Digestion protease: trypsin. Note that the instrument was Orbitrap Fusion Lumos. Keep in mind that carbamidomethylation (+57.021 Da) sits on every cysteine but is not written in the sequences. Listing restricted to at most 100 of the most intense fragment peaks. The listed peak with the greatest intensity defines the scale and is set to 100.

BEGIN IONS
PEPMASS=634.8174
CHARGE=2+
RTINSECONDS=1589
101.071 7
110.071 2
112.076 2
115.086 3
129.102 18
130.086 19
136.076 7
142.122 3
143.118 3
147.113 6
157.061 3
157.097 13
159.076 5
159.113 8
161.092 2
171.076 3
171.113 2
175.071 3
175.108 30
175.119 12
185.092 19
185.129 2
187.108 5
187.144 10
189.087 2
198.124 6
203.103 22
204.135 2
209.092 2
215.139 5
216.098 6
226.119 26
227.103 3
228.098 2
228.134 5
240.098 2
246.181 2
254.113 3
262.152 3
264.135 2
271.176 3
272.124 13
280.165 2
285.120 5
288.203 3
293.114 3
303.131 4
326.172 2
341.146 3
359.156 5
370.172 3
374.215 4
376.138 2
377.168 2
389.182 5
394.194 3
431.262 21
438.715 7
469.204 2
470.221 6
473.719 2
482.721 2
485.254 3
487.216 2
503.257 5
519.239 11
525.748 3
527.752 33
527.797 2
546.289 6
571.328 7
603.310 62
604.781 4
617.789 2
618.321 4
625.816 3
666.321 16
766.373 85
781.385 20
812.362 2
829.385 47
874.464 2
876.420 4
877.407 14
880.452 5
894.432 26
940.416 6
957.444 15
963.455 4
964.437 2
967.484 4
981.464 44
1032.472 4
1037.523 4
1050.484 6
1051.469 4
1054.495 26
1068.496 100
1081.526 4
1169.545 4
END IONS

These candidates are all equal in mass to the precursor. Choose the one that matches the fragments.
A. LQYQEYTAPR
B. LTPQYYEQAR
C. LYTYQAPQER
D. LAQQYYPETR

B, sequence LTPQYYEQAR. Tally of matched b and y ions: 1 for A, 11 for B, 1 for C and 2 for D.

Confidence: confident, 99%
Ions assigned:
101.071: imm. Q
136.076: imm. Y
175.119: y1
187.144: a2
215.139: b2
374.215: y3
389.182: int PQY
470.221: y7-H2O++
503.257: y4
519.239: y8-NH3++
527.752: y8++
603.310: b5
625.816: prec-H2O++
666.321: y5
766.373: b6
812.362: y6-NH3
829.385: y6
877.407: b7-H2O
940.416: y7-NH3
957.444: y7
1054.495: y8
Probably mixed in: SVNSVYLNESR (2+, m/z 634.32): b2 187.108, y2 262.152, y5 618.321, y6 781.385, y7 880.452, y8 967.484, y9 1081.526